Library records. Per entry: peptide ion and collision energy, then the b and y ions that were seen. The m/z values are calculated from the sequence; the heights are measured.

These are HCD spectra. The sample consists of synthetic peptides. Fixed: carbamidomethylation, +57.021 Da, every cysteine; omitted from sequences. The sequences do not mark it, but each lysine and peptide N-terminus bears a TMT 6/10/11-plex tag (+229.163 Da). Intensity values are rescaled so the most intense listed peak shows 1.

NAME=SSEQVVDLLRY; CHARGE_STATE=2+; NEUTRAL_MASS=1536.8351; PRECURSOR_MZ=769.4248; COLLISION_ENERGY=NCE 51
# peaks
182.081 [0.030] y1
317.202 [0.380] b1
338.182 [0.130] y2
404.234 [0.350] b2
451.266 [0.050] y3
533.277 [0.910] b3
564.350 [0.230] y4
661.335 [1.000] b4
679.377 [0.020] y5
760.404 [0.220] b5
778.446 [0.010] y6
859.472 [0.050] b6
974.499 [0.140] b7
END

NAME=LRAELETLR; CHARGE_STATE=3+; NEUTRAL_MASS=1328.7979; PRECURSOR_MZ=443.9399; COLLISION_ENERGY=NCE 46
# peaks
175.119 [1.000] y1
250.181 [0.240] b2++
285.700 [0.030] b3++
288.203 [0.140] y2
343.254 [0.320] b1
350.221 [0.580] b4++
389.251 [0.290] y3
406.763 [0.100] b5++
471.285 [0.190] b6++
518.293 [0.220] y4
521.808 [0.010] b7++
570.393 [0.020] b3
631.377 [0.180] y5
699.435 [0.080] b4
760.420 [0.070] y6
812.519 [0.030] b5
831.457 [0.130] y7
941.562 [0.040] b6
END

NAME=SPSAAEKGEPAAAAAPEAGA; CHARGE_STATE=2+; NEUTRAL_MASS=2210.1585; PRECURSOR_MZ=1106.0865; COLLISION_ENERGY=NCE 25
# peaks
317.202 [0.090] b1
444.209 [0.540] y5
501.287 [0.020] b3
515.246 [0.120] y6
572.324 [0.020] b4
586.283 [0.030] y7
643.361 [0.020] b5
657.320 [0.030] y8
728.357 [0.020] y9
742.411 [0.040] b11++
772.404 [0.040] b6
777.930 [0.100] b12++
813.449 [0.170] b13++
848.967 [0.330] b14++
884.486 [1.000] b15++
896.447 [0.120] y11
947.989 [0.040] y19++
997.533 [0.180] b17++
1033.052 [0.240] b18++
1061.563 [0.090] b19++
1082.511 [0.010] y13
1129.662 [0.030] b7
1186.683 [0.010] b8
1315.726 [0.110] b9
1439.769 [0.010] y14
1483.816 [0.020] b11
1554.853 [0.020] b12
1625.890 [0.020] b13
1696.927 [0.030] b14
1767.964 [0.080] b15
END

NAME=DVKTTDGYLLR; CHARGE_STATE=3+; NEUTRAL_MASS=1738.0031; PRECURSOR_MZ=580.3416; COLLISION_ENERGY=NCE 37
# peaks
175.119 [0.560] y1
288.203 [0.040] y2
345.197 [0.250] b1
401.265 [0.090] b3++
444.266 [0.080] b2
451.789 [0.060] b4++
502.313 [0.050] b5++
559.827 [0.800] b6++
564.350 [0.020] y4
588.337 [0.640] b7++
621.372 [0.970] y5
648.380 [0.110] y9++
669.869 [1.000] b8++
697.914 [0.410] y10++
726.411 [0.430] b9++
736.399 [0.090] y6
782.953 [0.250] b10++
837.446 [0.100] y7
938.494 [0.120] y8
1175.667 [0.020] b7
1338.731 [0.030] b8
END

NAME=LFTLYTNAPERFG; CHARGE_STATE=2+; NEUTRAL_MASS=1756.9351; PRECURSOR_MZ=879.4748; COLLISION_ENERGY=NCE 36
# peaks
223.108 [0.060] y2
343.254 [1.000] b1
379.209 [0.390] y3
490.323 [0.480] b2
508.251 [0.020] y4
591.370 [0.520] b3
605.304 [0.270] y5
676.341 [0.170] y6
704.454 [0.490] b4
768.425 [0.220] b11++
790.384 [0.130] y7
841.959 [0.020] b12++
867.518 [0.280] b5
891.432 [0.220] y8
968.565 [0.150] b6
1054.495 [0.320] y9
1082.608 [0.200] b7
1153.646 [0.230] b8
1167.579 [0.230] y10
1268.627 [0.320] y11
1379.741 [0.030] b10
1415.695 [0.460] y12
END

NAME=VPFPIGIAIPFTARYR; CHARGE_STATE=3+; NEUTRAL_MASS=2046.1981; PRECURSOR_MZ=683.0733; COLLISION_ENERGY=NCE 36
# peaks
175.119 [0.120] y1
329.239 [0.620] b1
338.182 [0.040] y2
426.291 [0.020] b2
455.748 [0.520] y7++
512.290 [0.130] y8++
547.809 [0.060] y9++
565.320 [0.010] y4
573.360 [0.560] b3
604.351 [0.020] y10++
632.862 [0.070] y11++
666.368 [0.040] y5
689.404 [0.020] y12++
737.930 [0.410] y13++
783.497 [0.130] b5
811.464 [0.090] y14++
813.437 [0.050] y6
840.518 [0.760] b6
855.519 [0.030] b14++
859.991 [1.000] y15++
910.489 [0.890] y7
937.051 [0.030] b15++
953.602 [0.110] b7
1023.573 [0.100] y8
1024.639 [0.310] b8
1094.611 [0.140] y9
1137.723 [0.070] b9
1207.695 [0.030] y10
1264.716 [0.100] y11
1377.800 [0.020] y12
1474.853 [0.040] y13
END

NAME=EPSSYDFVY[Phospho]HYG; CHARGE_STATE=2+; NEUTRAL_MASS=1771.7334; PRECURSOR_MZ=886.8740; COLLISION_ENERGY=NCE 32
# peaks
239.103 [0.080] y2
359.213 [1.000] b1
376.162 [0.820] y3
456.266 [0.030] b2
543.298 [0.100] b3
619.191 [0.490] y4
630.330 [0.140] b4
707.771 [0.040] y11++
718.260 [0.080] y5
767.826 [0.490] b10++
793.393 [0.110] b5
849.358 [0.330] b11++
865.328 [0.130] y6
908.420 [0.830] b6
980.355 [0.040] y7
1055.488 [0.610] b7
1154.557 [0.630] b8
1397.586 [0.680] b9
1414.535 [0.200] y11
END

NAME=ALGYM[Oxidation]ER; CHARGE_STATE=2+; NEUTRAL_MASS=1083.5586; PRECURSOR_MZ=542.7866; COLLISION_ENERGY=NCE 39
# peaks
175.119 [1.000] y1
301.207 [0.410] b1
304.162 [0.120] y2
414.291 [0.280] b2
471.313 [0.540] b3
634.376 [0.750] b4
671.282 [0.050] y5
781.412 [0.060] b5
784.366 [0.050] y6
910.454 [0.060] b6
END

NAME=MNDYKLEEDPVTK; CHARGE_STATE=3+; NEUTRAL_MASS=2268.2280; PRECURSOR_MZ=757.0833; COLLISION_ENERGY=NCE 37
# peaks
361.211 [0.080] b1
376.276 [0.170] y1
475.254 [0.050] b2
477.323 [0.260] y2
555.805 [0.120] b5++
576.392 [0.060] y3
590.281 [0.360] b3
612.347 [0.080] b6++
673.445 [1.000] y4
676.868 [0.130] b7++
741.389 [0.090] b8++
753.344 [0.050] b4
758.953 [0.020] y9++
788.472 [0.070] y5
798.903 [0.800] b9++
840.485 [0.140] y10++
847.429 [0.040] b10++
896.963 [0.040] b11++
917.514 [0.040] y6
947.487 [0.010] b12++
955.020 [0.040] y12++
1046.557 [0.040] y7
1110.602 [0.020] b5
1159.641 [0.040] y8
1352.728 [0.010] b7
1596.798 [0.040] b9
END

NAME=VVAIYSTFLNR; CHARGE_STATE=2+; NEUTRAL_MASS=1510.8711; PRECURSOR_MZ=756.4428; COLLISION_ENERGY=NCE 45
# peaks
175.119 [1.000] y1
289.162 [0.060] y2
329.239 [0.470] b1
402.246 [0.030] y3
428.307 [0.330] b2
499.344 [0.510] b3
549.314 [0.040] y4
612.428 [0.310] b4
650.362 [0.030] y5
737.394 [0.030] y6
775.492 [0.070] b5
862.524 [0.040] b6
900.457 [0.030] y7
1013.541 [0.020] y8
1084.579 [0.030] y9
1183.647 [0.030] y10
END

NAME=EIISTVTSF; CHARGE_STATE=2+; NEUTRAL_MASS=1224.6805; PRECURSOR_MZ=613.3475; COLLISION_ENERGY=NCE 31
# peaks
166.086 [0.480] y1
253.118 [0.440] y2
472.297 [0.280] b2
585.381 [0.400] b3
672.413 [0.380] b4
773.461 [1.000] b5
872.529 [0.530] b6
973.577 [0.320] b7
END

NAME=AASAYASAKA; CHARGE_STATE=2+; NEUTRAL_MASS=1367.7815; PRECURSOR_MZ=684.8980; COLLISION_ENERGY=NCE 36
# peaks
301.207 [1.000] b1
372.244 [0.640] b2
447.313 [0.530] y2
459.276 [0.520] b3
499.279 [0.270] y8++
518.350 [0.420] y3
530.314 [0.800] b4
605.382 [0.550] y4
640.374 [0.660] b9++
676.419 [0.740] y5
693.377 [0.680] b5
764.414 [0.570] b6
839.482 [0.670] y6
851.446 [0.410] b7
910.520 [0.390] y7
922.483 [0.250] b8
997.552 [0.450] y8
1068.589 [0.480] y9
END

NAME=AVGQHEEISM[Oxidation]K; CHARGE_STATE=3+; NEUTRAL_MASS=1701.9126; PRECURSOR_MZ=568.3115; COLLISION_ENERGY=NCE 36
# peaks
301.207 [0.030] b1
361.711 [0.470] b5++
362.217 [0.170] y4++
376.276 [0.190] y1
400.276 [0.060] b2
426.232 [0.660] b6++
426.739 [0.290] y5++
457.297 [0.070] b3
490.754 [1.000] b7++
491.260 [0.450] y6++
523.311 [0.070] y2
547.296 [0.240] b8++
559.789 [0.070] y7++
585.356 [0.710] b4
610.343 [0.320] y3
722.415 [0.100] b5
723.427 [0.130] y4
851.457 [0.040] b6
852.470 [0.100] y5
980.500 [0.030] b7
981.512 [0.030] y6
END